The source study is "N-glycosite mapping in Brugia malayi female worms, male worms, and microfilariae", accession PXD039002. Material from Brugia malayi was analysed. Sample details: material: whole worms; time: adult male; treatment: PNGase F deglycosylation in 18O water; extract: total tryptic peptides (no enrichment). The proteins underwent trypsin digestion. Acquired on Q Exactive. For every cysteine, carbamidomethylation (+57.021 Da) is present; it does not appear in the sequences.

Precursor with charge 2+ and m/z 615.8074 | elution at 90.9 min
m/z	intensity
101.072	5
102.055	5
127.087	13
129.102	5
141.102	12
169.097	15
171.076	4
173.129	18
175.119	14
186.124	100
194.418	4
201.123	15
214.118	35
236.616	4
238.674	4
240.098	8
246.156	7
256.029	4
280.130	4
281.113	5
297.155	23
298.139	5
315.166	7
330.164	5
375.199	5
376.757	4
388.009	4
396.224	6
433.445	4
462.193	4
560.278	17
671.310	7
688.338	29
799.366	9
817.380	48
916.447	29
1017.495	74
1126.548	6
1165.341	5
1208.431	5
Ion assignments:
175.119,y1 +R
246.156,y2 +A
375.199,y3 +E
560.278,y5 +GQ
688.338,y6 +Q
817.380,y7 +E
916.447,y8 +V
1017.495,y9 +T
214.118,b2 +NV
315.166,b3 +T
671.310,y6-17
799.366,y7-18
297.155,b3-18
298.139,b3-17
396.224,b4-18
186.124,a2
173.129,internal VT-28
201.123,internal VT
330.164,internal TVE
101.072,imm. Q
102.055,imm. E
What it could be:
1. NVTVEQGQEAR | firm
Molecular formula: C49H83N17O20 | Theoretical neutral mass: 1229.6000 Da | Precursor error: +0.2 ppm | Cleavages seen: 8 of 10 | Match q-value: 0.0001 | Precursor neutral mass: 1229.600 Da | Residues the ladder does not order: N1-V2, G7-Q8